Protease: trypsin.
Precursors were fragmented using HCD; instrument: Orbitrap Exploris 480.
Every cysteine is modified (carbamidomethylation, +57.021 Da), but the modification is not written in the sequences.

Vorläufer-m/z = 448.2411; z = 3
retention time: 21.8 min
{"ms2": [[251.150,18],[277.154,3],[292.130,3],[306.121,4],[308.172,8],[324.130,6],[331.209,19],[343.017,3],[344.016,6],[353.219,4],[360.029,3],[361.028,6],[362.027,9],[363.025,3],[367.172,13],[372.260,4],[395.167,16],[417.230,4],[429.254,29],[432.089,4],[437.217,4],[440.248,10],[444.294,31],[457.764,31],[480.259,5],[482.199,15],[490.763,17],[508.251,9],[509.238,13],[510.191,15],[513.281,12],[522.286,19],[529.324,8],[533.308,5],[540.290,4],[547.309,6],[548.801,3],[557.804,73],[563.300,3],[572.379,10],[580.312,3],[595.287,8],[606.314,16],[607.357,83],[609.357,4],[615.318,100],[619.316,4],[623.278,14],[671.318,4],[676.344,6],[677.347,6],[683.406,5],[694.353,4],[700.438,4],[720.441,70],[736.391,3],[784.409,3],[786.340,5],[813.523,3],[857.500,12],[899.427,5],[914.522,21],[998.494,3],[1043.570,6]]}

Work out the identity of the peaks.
{"331.209": "y3", "444.294": "y4", "607.357": "y5", "720.441": "y6", "857.500": "y7", "429.254": "y7^2+", "914.522": "y8", "457.764": "y8^2+", "1043.570": "y9", "522.286": "y9^2+", "557.804": "y10^2+", "615.318": "y11^2+", "623.278": "b6", "899.427": "b8", "513.281": "y9-18^2+", "548.801": "y10-18^2+", "606.314": "y11-18^2+", "595.287": "a6", "277.154": "int LY", "306.121": "int EGH-18", "308.172": "int GHL", "324.130": "int EGH", "395.167": "int AEGH", "437.217": "int EGHL"}

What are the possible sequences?
LDAEGHLYLVGR, probability 0.99
Apparently also in the isolation window: HLEEVKPFLQSIKPK (4+), giving b2 251.150, y3 372.260, b4 509.238, y5 572.379, y6 700.438, y7 813.523